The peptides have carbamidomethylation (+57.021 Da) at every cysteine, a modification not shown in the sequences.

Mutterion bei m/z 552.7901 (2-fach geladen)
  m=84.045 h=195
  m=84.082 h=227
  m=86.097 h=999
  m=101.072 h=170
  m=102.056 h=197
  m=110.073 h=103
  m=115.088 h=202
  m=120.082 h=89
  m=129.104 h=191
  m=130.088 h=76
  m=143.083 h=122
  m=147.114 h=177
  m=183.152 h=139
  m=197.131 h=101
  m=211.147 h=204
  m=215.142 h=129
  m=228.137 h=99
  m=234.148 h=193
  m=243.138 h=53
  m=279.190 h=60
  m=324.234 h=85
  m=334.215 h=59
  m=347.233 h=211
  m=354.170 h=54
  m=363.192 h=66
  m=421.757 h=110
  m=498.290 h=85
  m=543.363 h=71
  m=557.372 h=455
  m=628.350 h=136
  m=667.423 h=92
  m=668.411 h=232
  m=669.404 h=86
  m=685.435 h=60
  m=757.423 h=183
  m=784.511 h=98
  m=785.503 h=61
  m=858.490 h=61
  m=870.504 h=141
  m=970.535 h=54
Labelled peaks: no assignments
Proposed sequence: no confident match

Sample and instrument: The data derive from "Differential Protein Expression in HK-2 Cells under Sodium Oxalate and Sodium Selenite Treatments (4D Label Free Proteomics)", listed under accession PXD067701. Sample origin: Homo sapiens. Recorded for this sample: strain: HK-2; material: cells. Proteolysis: trypsin. The spectra come from Q Exactive, and fragmentation was by HCD.